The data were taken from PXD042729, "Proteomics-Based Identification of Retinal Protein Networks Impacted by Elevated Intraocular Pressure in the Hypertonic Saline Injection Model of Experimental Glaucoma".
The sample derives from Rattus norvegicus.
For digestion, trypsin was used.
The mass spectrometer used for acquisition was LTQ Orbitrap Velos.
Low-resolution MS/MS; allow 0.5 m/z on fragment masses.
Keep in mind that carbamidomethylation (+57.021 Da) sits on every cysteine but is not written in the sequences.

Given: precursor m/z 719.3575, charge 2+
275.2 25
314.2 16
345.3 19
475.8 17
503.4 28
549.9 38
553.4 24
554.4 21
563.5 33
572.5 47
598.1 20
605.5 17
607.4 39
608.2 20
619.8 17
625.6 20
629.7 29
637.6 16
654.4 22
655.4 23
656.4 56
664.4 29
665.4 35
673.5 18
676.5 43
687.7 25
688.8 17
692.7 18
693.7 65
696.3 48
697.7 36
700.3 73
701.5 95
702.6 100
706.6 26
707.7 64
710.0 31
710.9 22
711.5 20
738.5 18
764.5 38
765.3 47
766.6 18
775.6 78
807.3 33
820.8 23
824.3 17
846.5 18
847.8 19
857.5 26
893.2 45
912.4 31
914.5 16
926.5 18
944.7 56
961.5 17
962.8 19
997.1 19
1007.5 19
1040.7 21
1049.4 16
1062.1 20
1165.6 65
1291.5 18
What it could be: {"STIEEITTSSNQK": "99%"}
Mods: none | Monoisotopic mass: 1436.6995 Da | Error: +0.7 ppm | Intensity explained: 14% | Organism: Rattus norvegicus | Residues whose order the peaks leave open: S1-T2, I3-E4, E5-I6
Fragment assignments:
ion	m/z
y(7)	765.3
y(5)	563.5
y(6)	664.4
b(8)-H2O	857.5
y(2)	275.2
b(6)-H2O	655.4
y(11)++	625.6
y(9)	1007.5
b(12)	1291.5
b(6)	673.5
b(10)	1049.4